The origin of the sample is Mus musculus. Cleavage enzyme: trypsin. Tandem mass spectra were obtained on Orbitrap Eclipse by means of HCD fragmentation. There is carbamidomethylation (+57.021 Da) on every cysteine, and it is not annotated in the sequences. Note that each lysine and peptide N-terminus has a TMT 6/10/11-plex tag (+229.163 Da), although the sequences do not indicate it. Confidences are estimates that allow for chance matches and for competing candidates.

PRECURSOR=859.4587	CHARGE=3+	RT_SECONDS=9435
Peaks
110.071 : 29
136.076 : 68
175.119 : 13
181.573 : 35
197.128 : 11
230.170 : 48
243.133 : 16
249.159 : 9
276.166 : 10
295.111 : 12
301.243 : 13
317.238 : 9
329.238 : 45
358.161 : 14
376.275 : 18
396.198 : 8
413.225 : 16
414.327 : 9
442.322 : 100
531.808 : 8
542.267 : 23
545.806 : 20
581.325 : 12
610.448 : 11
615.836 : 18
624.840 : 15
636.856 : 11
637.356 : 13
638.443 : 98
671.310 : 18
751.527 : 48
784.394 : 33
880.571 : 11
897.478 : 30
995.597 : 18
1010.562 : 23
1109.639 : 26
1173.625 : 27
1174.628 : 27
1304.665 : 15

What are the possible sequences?
VIPVLEDNYMYLIIEEHTR (99%)

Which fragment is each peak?
442.322 [b2]; 638.443 [b4]; 136.076 [imm. Y]; 230.170 [cleaved tag]; 751.527 [b5]; 329.238 [b1]; 784.394 [y6]; 897.478 [y7]; 110.071 [imm. H]; 1174.628 [y9 iso1]; 1173.625 [y9]; 1109.639 [b8]; 542.267 [y4]; 1010.562 [y8]; 995.597 [b7]; 671.310 [y5]; 243.133 [internal-LE]; 413.225 [y3]; 1304.665 [y10]; 358.161 [internal-LED]; 175.119 [y1]; 301.243 [a1]; 295.111 [internal-YM]; 610.448 [a4]; 197.128 [internal-PV]; 880.571 [b6]; 276.166 [y2]; 414.327 [a2]; 396.198 [y3-NH3]

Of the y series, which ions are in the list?
y1, y2, y3, y4, y5, y6, y7, y8, y9 and y10.

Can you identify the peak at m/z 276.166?
mz=276.166; ion=y2; description=the last 2 residues (TR), charge 1+

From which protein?
Hydroxyacylglutathione hydrolase-like protein (Haghl, Q9DB32), residues 5 to 23.